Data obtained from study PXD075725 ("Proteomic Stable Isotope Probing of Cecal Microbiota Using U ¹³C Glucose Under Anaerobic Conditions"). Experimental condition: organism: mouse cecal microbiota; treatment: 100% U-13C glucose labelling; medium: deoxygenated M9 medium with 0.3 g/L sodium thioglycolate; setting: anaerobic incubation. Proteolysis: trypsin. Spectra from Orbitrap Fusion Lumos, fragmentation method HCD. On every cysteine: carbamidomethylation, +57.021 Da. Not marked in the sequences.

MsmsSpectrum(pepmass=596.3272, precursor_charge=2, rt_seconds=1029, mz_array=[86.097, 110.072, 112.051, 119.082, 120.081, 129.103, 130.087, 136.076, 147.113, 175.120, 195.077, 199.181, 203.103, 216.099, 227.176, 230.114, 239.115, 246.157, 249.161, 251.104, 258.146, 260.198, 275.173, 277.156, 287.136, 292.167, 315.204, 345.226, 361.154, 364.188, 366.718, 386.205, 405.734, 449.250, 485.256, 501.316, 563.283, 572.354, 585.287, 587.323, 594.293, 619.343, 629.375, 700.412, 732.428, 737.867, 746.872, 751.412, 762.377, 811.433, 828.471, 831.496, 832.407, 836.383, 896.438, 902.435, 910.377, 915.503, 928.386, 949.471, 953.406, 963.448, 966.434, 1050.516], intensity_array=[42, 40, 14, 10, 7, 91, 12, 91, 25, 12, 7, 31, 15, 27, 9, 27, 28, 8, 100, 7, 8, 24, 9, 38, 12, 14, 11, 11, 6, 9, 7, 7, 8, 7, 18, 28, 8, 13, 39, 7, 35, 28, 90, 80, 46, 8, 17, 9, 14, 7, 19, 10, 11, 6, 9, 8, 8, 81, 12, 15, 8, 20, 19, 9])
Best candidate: LYSQAGAGVVAR
Certainty: 0.99
Modifications: none
Calculated mass: 1190.6408 Da
Precursor mass error: -0.8 ppm
Matched intensity: 47%
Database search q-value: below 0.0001
Residues the ladder does not order: L1-Y2, G8-V9
Peak annotations:
- 175.120: y1
- 246.157: y2
- 345.226: y3
- 501.316: y5
- 572.354: y6
- 629.375: y7
- 700.412: y8
- 828.471: y9
- 915.503: y10
- 277.156: b2
- 364.188: b3
- 563.283: b5
- 449.250: y10-H2O²⁺
- 249.161: a2
- 587.323: precursor-H2O²⁺
- 216.099: int. SQ
- 251.104: int. YS
- 287.136: int. SQA
- 86.097: immonium L/I
- 136.076: immonium Y